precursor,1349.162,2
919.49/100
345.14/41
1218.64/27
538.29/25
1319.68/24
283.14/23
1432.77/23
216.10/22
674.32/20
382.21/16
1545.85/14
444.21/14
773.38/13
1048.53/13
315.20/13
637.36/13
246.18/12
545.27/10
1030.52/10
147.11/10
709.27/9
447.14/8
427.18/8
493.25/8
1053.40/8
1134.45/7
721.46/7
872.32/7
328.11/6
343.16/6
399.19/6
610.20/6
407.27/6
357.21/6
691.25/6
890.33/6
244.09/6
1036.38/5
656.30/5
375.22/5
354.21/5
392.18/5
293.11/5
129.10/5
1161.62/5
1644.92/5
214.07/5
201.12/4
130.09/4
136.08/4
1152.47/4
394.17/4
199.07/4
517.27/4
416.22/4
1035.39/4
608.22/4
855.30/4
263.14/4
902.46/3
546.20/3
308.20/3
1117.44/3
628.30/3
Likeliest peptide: TNEVTDDDYVILTGLEPGQVYEVK
Reliability: 99%
Calculated monoisotopic mass: 2696.3069 Da; Explained intensity: 83%; Order not shown by the fragments: T1-N2, T5-D8, P17-Q19
Peaks accounted for: y1-H2O = 129.10; y1-NH3 = 130.09; immonium Y = 136.08; y1 = 147.11; b2-NH3 = 199.07; int VT = 201.12; b2 = 216.10; int NE = 244.09; y2 = 246.18; int YV = 263.14; int PGQ = 283.14; int YE = 293.11; b3-NH3 = 328.11; int NEV = 343.16; b3 = 345.14; y3-H2O = 357.21; y3 = 375.22; int PGQV = 382.21; int VYE = 392.18; a4 = 416.22; b4-NH3 = 427.18; b4 = 444.21; int TDDD = 447.14; y4 = 538.29; int PGQVY = 545.27; y5 = 637.36; int PGQVYE = 674.32; b8-H2O = 872.32; b8 = 890.33; y8-NH3 = 902.46; y8 = 919.49; y9-H2O = 1030.52; b9-H2O = 1035.39; b9-NH3 = 1036.38; y9 = 1048.53; b9 = 1053.40; b10-H2O = 1134.45; b10 = 1152.47; y10 = 1161.62; y11 = 1218.64; y12 = 1319.68; y13 = 1432.77; y14 = 1545.85; y15 = 1644.92

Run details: The study's record names Spodoptera frugiperda and Trichoplusia ni. Conditions of this sample: strain: Sf21; material: cells; extract: tryptic peptides, high pH reversed-phase prefractionated; method: MaxQuant Andromeda peak list, HCD FTMS. The protein sample was treated with trypsin for digestion. Where isotope peaks gave a fragment's charge, it was converted to its singly charged m/z.